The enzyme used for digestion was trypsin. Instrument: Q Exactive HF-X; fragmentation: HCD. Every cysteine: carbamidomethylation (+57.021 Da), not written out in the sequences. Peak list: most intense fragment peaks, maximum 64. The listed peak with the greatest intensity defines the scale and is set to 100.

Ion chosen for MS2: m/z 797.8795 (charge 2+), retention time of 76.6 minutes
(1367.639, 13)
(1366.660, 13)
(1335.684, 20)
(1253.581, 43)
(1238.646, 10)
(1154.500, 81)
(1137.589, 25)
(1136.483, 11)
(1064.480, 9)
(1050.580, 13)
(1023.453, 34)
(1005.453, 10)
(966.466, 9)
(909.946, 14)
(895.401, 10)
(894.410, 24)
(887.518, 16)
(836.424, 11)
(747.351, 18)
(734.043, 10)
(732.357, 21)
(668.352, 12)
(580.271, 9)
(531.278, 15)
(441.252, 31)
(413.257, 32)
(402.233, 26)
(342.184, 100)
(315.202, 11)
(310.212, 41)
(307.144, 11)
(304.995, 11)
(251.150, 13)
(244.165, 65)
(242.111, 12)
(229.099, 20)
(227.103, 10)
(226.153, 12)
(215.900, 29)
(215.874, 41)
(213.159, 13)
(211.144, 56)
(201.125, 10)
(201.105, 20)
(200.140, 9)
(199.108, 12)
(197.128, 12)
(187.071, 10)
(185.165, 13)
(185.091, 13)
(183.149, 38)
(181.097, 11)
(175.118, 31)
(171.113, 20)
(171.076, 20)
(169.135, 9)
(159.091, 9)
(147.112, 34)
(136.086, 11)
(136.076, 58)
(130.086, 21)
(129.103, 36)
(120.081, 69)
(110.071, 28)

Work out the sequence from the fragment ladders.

Converting the precursor at m/z 797.8795 (2+) to neutral mass gives 1593.744 Da.

y series | from C-terminus | start H2O + H+ (19.018):
y1 147.112: +128.094 = K
y2 244.165: +97.053 = P
y3 315.202: +71.037 = A
y4 402.233: +87.031 = S
y5 531.278: +129.045 = E
y7 747.351: +216.073 = a gap, perhaps D + T, or E + S
y8 894.410: +147.059 = F
y9 1023.453: +129.043 = E
y10 1154.500: +131.047 = M
y11 1253.581: +99.081 = V
y12 1366.660: +113.079 = L/I
Going from the last y ion to the whole peptide (MH+): 228.09 = a gap, perhaps D + L/I, or E + V, or M + P, or N + N

b ladder, starting at 1.007 for a proton, read from the N-terminus:
b2 229.099: +228.092 = a gap, perhaps D + L/I, or E + V, or M + P, or N + N
b3 342.184: +113.085 = L/I
b4 441.252: +99.068 = V
b ion 1064.480: +623.228 = an open gap

Together the steps give [228.092]LVMEF[216.073]ESAPK, with each open stretch written as its mass. L = Leu or Ile.

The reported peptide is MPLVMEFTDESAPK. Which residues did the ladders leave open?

228.092: MP, 228.093 by calculation
216.073: TD, 216.075 by calculation
Peptide mass: 1593.742 Da (calculated).

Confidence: high, 99%
Annotated peaks:
| m/z | ion |
|---|---|
| 147.112 | y1 |
| 244.165 | y2 |
| 315.202 | y3 |
| 402.233 | y4 |
| 531.278 | y5 |
| 747.351 | y7 |
| 894.410 | y8 |
| 1023.453 | y9 |
| 1154.500 | y10 |
| 1253.581 | y11 |
| 1366.660 | y12 |
| 732.357 | y13(2+) |
| 229.099 | b2 |
| 342.184 | b3 |
| 441.252 | b4 |
| 1064.480 | b9 |
| 129.103 | y1-H2O |
| 130.086 | y1-NH3 |
| 226.153 | y2-H2O |
| 1005.453 | y9-H2O |
| 1136.483 | y10-H2O |
| 201.105 | a2 |
| 413.257 | a4 |
| 183.149 | int. PL-CO |
| 185.165 | int. LV-CO |
| 211.144 | int. PL |
| 213.159 | int. LV |
| 310.212 | int. PLV |
| 120.081 | imm F |